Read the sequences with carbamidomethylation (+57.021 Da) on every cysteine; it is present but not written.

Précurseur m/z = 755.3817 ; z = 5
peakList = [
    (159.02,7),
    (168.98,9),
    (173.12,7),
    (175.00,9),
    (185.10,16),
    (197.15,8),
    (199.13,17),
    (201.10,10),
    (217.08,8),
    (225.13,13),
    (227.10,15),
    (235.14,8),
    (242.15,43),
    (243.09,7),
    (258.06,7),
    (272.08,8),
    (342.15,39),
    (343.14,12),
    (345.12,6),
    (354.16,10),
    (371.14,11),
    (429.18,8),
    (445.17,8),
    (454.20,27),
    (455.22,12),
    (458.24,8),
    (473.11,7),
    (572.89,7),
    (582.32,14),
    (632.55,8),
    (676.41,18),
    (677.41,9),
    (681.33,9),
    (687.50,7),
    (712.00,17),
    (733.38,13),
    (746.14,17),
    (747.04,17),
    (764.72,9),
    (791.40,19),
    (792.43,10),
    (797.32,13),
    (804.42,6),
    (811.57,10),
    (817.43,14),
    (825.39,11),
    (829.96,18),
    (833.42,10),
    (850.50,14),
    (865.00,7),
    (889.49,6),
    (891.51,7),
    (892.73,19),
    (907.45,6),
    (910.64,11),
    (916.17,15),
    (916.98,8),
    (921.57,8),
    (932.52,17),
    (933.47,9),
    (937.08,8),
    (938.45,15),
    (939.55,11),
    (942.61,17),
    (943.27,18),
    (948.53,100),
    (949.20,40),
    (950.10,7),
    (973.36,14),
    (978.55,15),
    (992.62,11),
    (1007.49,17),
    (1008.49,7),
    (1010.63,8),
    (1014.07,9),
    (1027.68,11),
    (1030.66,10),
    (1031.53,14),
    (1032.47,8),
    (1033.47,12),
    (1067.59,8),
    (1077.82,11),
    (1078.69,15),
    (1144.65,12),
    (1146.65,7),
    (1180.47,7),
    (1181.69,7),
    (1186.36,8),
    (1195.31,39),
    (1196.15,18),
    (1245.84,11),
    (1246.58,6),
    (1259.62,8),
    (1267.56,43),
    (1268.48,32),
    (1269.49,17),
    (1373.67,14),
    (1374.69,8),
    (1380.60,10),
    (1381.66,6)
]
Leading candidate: LQESPEDMPAGQTPHTVILFAHNDLVDK[+8.0142]VQPGDR[+10.0083]
Confidence: near certain, 99%
Alternative assignments: none
Mods: a heavy SILAC label on K28 and a heavy SILAC label on R34
Formula: C151[13C]12H256N40[15N]6O54S
Calculated monoisotopic mass: 3771.8645 Da
Cleavages seen: 21 of 33
Source protein: DNA replication licensing factor MCM4 (MCM4, P33991)
Location: 354-387
Organism: Homo sapiens
Measured neutral mass: 3771.872 Da
Annotated peaks:
- 185.10: y1
- 454.20: y4
- 582.32: y5
- 681.33: y6
- 817.43: y7
- 932.52: y8
- 1031.53: y9
- 1144.65: y10
- 572.89: y10++
- 1259.62: y11
- 687.50: y12++
- 865.00: y15++
- 921.57: y16++
- 1027.68: y18++
- 1146.65: y20++
- 1195.31: y21++
- 797.32: y21+++
- 1245.84: y22++
- 892.73: y24+++
- 948.53: y26+++
- 242.15: b2
- 371.14: b3
- 458.24: b4
- 1186.36: y21-H2O++
- 225.13: b2-NH3
- 354.16: b3-NH3
- 1014.07: b19-H2O++
- 1373.67: y12 or y25++
- 455.22: y4 iso1
- 933.47: y8 iso1
- 1032.47: y9 iso1

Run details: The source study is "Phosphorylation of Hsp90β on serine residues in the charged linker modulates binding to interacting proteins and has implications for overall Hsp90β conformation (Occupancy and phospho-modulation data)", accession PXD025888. Derived from Homo sapiens. Instrument = Orbitrap Fusion. Expect fragment mass errors of up to 0.5 m/z.